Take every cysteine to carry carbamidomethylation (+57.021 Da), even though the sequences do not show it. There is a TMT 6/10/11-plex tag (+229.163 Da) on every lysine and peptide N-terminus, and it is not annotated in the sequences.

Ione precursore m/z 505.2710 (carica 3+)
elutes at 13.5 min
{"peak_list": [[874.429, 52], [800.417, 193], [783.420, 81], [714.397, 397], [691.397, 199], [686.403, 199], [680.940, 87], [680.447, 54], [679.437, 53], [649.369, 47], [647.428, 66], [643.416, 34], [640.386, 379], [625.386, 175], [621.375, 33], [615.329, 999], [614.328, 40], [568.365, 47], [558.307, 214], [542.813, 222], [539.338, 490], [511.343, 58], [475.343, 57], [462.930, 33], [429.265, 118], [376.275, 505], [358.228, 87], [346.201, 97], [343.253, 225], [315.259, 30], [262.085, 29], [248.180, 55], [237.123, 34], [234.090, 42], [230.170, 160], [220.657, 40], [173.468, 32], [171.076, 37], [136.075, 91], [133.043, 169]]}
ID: QAEGVCTYK [0.99]
PTMs: only the fixed ones
Molecular formula: C60[13C]8H110N14[15N]2O20S
Theoretical neutral mass: 1512.8012 Da
Matched intensity: 69%
Protein's organism: Chaetomium thermophilum
Observed mass: 1512.791 Da
Ions assigned:
mz,ion
376.28,y1
539.34,y2
640.39,y3
800.42,y4
358.23,b1
429.27,b2
558.31,b3
615.33,b4
714.40,b5
874.43,b6
686.40,a5
234.09,internal CT-28
262.09,internal CT
133.04,immonium C(cam)
136.08,immonium Y
230.17,intact tag

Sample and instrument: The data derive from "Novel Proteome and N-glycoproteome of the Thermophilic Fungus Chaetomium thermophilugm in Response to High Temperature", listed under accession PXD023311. Taxon: Thermochaetoides thermophila. Recorded for this sample: strain: CGMCC 3.17990; material: mycelium; medium: CCM medium; time: 3 days growth; temperature: 30, 50 and 55 °C mixed in one TMT set; fraction: 17. Digestion of the proteins employed trypsin. Measured on Q Exactive Plus (HCD).